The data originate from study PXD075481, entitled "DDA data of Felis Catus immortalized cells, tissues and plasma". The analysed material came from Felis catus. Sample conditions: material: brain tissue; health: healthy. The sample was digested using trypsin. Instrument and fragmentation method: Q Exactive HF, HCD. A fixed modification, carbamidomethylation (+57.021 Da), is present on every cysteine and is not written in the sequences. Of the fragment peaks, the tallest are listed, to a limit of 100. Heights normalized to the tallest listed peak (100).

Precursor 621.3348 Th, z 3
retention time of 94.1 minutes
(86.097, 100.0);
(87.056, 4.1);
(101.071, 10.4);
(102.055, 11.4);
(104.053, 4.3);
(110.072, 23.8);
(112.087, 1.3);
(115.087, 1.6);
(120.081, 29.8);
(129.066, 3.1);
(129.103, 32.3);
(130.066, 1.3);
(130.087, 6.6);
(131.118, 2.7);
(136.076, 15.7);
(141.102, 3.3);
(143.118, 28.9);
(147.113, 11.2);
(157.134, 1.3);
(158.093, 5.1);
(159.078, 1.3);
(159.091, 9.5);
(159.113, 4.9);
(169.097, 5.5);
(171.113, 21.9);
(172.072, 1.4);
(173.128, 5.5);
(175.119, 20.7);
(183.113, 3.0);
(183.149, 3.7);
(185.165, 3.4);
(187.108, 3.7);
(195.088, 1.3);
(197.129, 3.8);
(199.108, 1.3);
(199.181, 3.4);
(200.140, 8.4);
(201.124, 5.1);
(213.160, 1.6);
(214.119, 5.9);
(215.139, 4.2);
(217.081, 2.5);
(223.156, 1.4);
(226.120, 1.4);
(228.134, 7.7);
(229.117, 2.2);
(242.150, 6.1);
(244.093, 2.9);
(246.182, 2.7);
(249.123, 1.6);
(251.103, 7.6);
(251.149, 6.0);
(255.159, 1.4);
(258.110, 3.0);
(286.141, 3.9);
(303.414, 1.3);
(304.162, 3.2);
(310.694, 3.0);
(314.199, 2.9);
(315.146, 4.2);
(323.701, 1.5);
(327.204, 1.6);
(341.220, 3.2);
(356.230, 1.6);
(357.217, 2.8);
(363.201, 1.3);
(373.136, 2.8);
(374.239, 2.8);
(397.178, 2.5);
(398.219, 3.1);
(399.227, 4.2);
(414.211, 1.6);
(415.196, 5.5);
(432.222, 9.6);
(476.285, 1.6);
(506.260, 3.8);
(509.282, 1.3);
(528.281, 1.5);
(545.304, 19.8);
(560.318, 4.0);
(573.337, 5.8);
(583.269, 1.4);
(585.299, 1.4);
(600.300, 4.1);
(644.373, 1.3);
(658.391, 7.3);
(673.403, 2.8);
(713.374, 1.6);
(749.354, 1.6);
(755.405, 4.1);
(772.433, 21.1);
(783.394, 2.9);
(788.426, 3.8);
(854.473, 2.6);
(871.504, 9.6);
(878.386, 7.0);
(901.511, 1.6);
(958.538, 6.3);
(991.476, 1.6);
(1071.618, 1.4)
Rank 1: DYKVDQEIVNIIQER (prob. 0.99)
Chemical formula: C81H132N22O28 | Monoisotopic mass: 1860.9581 Da | Matched intensity: 44% | Bond coverage: 10 of 14 | From protein: NADH dehydrogenase [ubiquinone] 1 beta subcomplex subunit 10 (NDUFB10, A0ABI7WCT0) | Residues: 89-103 | Taxon: Felis catus | Order not fixed by the main ion series: D1-V4, D5-Q6
Peak assignments:
86.097 → imm(L/I)
87.056 → imm(N)
101.071 → imm(Q)
102.055 → imm(E)
112.087 → imm(R-NH3)
136.076 → imm(Y)
158.093 → y1-NH3+
175.119 → y1+
251.103 → a2+
304.162 → y2+
327.204 → internal IVN
341.220 → internal NII
373.136 → internal DQE
414.211 → y3-H2O+
415.196 → y3-NH3+
432.222 → y3+
506.260 → b4+
528.281 → y4-NH3+
545.304 → y4+
658.391 → y5+
749.354 → b6+
755.405 → y6-NH3+
772.433 → y6+
854.473 → y7-NH3+
871.504 → y7+
878.386 → b7+
991.476 → b8+